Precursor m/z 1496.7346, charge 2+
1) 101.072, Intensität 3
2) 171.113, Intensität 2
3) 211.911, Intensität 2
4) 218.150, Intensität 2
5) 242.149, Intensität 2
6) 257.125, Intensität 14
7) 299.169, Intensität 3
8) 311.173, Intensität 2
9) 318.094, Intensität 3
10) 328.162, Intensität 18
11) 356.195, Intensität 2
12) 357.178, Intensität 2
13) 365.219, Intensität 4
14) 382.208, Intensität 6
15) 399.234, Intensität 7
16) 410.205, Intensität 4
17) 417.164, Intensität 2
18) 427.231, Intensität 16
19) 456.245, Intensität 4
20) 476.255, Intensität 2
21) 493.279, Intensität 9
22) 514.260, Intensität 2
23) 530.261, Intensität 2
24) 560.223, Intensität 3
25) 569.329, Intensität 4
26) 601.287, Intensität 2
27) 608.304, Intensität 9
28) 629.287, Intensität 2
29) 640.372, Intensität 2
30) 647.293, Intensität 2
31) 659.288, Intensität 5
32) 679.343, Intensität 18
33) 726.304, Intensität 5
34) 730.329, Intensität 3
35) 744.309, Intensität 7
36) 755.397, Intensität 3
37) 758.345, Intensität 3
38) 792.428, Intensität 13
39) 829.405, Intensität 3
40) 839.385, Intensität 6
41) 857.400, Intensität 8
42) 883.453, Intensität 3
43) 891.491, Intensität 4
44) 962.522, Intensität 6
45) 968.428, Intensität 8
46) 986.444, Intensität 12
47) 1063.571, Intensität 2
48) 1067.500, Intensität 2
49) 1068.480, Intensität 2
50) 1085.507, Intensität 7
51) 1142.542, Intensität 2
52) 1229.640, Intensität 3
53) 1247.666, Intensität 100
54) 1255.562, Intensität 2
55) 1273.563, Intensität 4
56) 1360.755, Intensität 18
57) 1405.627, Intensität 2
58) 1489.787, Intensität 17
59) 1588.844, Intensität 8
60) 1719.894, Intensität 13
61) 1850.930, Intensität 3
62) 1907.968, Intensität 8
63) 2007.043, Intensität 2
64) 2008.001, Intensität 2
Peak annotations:
- 218.150: y2
- 365.219: y3
- 493.279: y4
- 608.304: y5
- 679.343: y6
- 792.428: y7
- 891.491: y8
- 962.522: y9
- 1063.571: y10
- 1247.666: y12
- 1360.755: y13
- 1489.787: y14
- 1588.844: y15
- 1719.894: y16
- 1850.930: y17
- 1907.968: y18
- 2007.043: y19
- 257.125: b3
- 328.162: b4
- 427.231: b5
- 514.260: b6
- 629.287: b7
- 744.309: b8
- 857.400: b9
- 986.444: b10
- 1085.507: b11
- 1142.542: b12
- 1273.563: b13
- 476.255: y4-NH3
- 1229.640: y12-H2O
- 410.205: b5-NH3
- 726.304: b8-H2O
- 839.385: b9-H2O
- 968.428: b10-H2O
- 1067.500: b11-H2O
- 1068.480: b11-NH3
- 1255.562: b13-H2O
- 101.072: a2
- 399.234: a5
- 829.405: a9
- 171.113: internal AV
- 299.169: internal QAV
- 318.094: internal SDD
- 356.195: internal GQAV
- 357.178: internal PSTA
- 417.164: internal VSDD
- 456.245: internal PSTAV
- 569.329: internal PSTAVI
Putative peptide: AGQAVSDDIEVGMMVEIPSTAVIADQFAK
Match probability: 99%
PTMs: none
Formula: C129H210N32O45S2
Monoisotopic mass: 2991.4569 Da
Precursor error: -0.8 ppm
Matched intensity: 90%
Taxon: Bacillus subtilis

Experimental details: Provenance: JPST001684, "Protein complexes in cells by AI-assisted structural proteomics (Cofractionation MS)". Organism: Bacillus subtilis subsp. subtilis str. 168. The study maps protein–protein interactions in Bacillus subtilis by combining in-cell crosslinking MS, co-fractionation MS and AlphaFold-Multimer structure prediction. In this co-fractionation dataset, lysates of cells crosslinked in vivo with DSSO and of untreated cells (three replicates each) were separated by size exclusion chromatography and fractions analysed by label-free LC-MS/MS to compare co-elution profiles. Recorded for this sample: strain: 168. The protease used was trypsin. Instrument of acquisition: Q Exactive.